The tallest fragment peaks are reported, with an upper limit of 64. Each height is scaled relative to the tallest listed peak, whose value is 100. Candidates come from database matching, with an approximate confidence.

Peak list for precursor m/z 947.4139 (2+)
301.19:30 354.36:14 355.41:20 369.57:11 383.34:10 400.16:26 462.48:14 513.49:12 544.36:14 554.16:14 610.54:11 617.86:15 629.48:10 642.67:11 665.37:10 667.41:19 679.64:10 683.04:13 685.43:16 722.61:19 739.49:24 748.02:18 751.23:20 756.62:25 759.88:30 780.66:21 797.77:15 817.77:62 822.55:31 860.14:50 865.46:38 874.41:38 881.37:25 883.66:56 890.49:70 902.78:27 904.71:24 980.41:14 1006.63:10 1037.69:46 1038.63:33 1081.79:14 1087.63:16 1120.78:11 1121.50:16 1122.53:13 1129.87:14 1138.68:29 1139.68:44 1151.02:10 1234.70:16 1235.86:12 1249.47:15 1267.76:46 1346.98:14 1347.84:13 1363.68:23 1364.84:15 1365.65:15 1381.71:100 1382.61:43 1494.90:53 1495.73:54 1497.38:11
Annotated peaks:
685.43	y5
822.55	y6
1037.69	y8
1138.68	y9
1267.76	y10
1381.71	y11
1494.90	y12
748.02	y12^2+
797.77	y13^2+
301.19	b3
400.16	b4
513.49	b5
756.62	b7
817.77	b14^2+
667.41	y5-18
1363.68	y11-18
383.34	b4-17
610.54	b6-17
739.49	b7-17
1038.63	y8 13C
1364.84	y11-18 13C
1382.61	y11 13C
1495.73	y12 13C
Hits: {"DGQVINETSQHH(cam)DDLE": "less likely, 35%", "DGQVINETSQHHD(cam)DLE": "less likely, 30%", "DGQVINETSQHHDD(cam)LE": "less likely, 5%", "other": "less likely, 30%"}
The peaks do not settle the modification site.
Measured neutral mass: 1892.813 Da

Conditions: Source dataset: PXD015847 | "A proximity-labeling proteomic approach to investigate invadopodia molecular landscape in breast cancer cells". In terms of species, the sample is from Homo sapiens. BioID proximity biotinylation was used to map the in-cell neighbours of the invadopodia protein Tks5 in MDA-MB-231 breast cancer cells seeded on gelatin. Biotinylated proteins captured from cells expressing full-length Tks5-BirA*, PX-domain-deleted Tks5-BirA* (short form, not localized to invadopodia) or BirA* alone were compared by label-free quantification, with biological duplicates each injected three times. Experimental condition: strain: MDA-MB-231; material: cells; extract: avidin pulldown of biotinylated proteins. The proteins were cleaved with trypsin. Run on LTQ Orbitrap Velos. Fragment m/z values are accurate only to about 0.5.